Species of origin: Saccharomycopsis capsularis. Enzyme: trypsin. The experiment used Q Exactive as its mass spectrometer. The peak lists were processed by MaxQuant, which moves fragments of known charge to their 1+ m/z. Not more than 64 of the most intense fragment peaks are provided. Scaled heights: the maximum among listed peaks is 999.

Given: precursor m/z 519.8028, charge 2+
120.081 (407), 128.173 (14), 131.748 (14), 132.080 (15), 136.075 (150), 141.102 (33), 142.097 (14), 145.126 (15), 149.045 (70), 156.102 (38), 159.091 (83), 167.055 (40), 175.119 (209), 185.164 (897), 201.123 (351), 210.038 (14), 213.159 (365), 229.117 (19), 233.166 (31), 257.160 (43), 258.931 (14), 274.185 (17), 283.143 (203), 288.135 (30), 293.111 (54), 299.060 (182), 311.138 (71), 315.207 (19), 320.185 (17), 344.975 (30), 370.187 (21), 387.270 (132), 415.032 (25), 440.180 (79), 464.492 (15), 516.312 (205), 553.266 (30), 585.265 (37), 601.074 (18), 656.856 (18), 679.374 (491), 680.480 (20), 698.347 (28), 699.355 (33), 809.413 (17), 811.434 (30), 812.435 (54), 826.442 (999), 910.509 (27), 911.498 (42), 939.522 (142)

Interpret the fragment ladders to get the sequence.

At charge 2+, a precursor m/z of 519.8028 gives a neutral mass of 1037.591 Da.

The y series is read from the C-terminus and starts from water plus a proton (19.018):
y1 175.119: +156.101 = R
y2 274.185: +99.066 = V
y3 387.270: +113.085 = L/I
y4 516.312: +129.042 = E
y5 679.374: +163.062 = Y
y6 826.442: +147.068 = F
y7 939.522: +113.080 = L/I
End of the y ladder to MH+: 99.08 = V

The peptide assignment is VLFYELVR, for which the calculated mass is 1037.591 Da. Note that the steps do not separate L from I.

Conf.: 0.99
What each peak is: 120.081: immonium F; 136.075: immonium Y; 175.119: y1+; 185.164: a2+; 213.159: b2+; 257.160: y2-NH3+; 274.185: y2+; 283.143: internal FY-CO; 293.111: internal YE; 311.138: internal FY; 387.270: y3+; 440.180: internal FYE; 516.312: y4+; 553.266: internal LFYE; 679.374: y5+; 809.413: y6-NH3+; 826.442: y6+; 939.522: y7+